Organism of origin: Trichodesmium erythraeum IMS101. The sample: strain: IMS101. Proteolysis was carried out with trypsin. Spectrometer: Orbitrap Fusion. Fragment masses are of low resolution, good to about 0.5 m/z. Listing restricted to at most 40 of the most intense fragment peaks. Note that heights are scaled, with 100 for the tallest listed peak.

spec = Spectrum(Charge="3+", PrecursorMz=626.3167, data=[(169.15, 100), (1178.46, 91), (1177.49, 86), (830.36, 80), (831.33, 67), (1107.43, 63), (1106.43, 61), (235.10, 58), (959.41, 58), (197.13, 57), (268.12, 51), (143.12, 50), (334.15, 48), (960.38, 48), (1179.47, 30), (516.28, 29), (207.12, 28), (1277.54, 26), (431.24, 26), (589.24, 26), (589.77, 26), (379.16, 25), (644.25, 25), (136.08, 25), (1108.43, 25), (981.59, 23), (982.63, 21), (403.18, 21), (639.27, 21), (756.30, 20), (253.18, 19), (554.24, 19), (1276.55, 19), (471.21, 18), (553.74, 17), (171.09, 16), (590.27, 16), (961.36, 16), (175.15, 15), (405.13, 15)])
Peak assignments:
y1	175.15
y3	379.16
y4	516.28
y5	644.25
y7	830.36
y8	959.41
y9	1106.43
y9^2+	554.24
y10	1177.49
y10^2+	589.24
y11	1276.55
y11^2+	639.27
b2	171.09
b3	268.12
y8-18^2+	471.21
a2	143.12
y6-17 or y13^2+	756.30
immonium Y	136.08
What it could be:
- GLPVAYVAFEGEQHGFR	0.99
Mods: none | Elemental formula: C87H125N23O24 | Precursor mass error: +0.8 ppm | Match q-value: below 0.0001 | Protein match: Peptidase S9, prolyl oligopeptidase active site region (Tery_1371, Q115Z2) | Taxon: Trichodesmium erythraeum | Neutral mass: 1875.928 Da | Residues whose order the peaks leave open: G1-L2, V4-Y6, G11-E12, G15-F16